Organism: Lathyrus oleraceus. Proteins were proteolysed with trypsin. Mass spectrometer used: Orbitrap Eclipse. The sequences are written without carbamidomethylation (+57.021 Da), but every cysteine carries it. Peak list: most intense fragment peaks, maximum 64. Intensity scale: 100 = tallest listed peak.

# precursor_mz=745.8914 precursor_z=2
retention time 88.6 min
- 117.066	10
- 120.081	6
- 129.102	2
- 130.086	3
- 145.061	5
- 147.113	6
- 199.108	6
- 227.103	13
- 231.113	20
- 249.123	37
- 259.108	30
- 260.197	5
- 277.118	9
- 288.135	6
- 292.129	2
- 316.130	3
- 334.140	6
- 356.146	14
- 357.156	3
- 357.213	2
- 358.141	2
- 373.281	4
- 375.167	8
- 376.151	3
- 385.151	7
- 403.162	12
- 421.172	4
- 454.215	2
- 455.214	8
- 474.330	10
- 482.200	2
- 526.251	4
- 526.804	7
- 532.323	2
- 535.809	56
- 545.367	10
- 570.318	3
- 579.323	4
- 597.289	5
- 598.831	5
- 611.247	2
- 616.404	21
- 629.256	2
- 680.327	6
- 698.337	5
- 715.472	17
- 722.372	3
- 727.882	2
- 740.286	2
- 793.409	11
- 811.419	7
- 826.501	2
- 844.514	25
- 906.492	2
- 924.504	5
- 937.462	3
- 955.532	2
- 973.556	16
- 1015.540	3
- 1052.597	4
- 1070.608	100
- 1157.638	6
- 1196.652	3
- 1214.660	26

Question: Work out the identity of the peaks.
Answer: 147.113 -> y1 +K, 260.197 -> y2 +I, 373.281 -> y3 +L, 474.330 -> y4 +T, 545.367 -> y5 +A, 616.404 -> y6 +A, 715.472 -> y7 +V, 844.514 -> y8 +E, 973.556 -> y9 +E, 1070.608 -> y10 +P, 535.809 -> y10^2, 1157.638 -> y11 +S, 579.323 -> y11^2, 1214.660 -> y12 +G, 277.118 -> b2 +EF, 334.140 -> b3 +G, 421.172 -> b4 +S, 129.102 -> y1-H2O, 130.086 -> y1-NH3, 826.501 -> y8-H2O, 1052.597 -> y10-H2O, 526.804 -> y10-H2O^2, 570.318 -> y11-H2O^2, 1196.652 -> y12-H2O, 598.831 -> y12-H2O^2, 259.108 -> b2-H2O, 316.130 -> b3-H2O, 403.162 -> b4-H2O, 629.256 -> b6-H2O, 249.123 -> a2, 117.066 -> GS-CO internal, 145.061 -> GS internal, 199.108 -> PE-CO internal, 227.103 -> PE internal, 292.129 -> FGS internal, 356.146 -> PEE internal, 357.213 -> AATL internal, 455.214 -> PEEV internal, 526.251 -> PEEVA internal, 597.289 -> PEEVAA internal, 120.081 -> Imm-F

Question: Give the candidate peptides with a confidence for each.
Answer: EFGSPEEVAATLIK
Posterior probability: 0.99
Competing matches: none found

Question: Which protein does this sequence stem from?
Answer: PsbP C-terminal domain-containing protein (KIW84_035609, A0A9D4Y203, Pisum sativum), residues 143 to 156.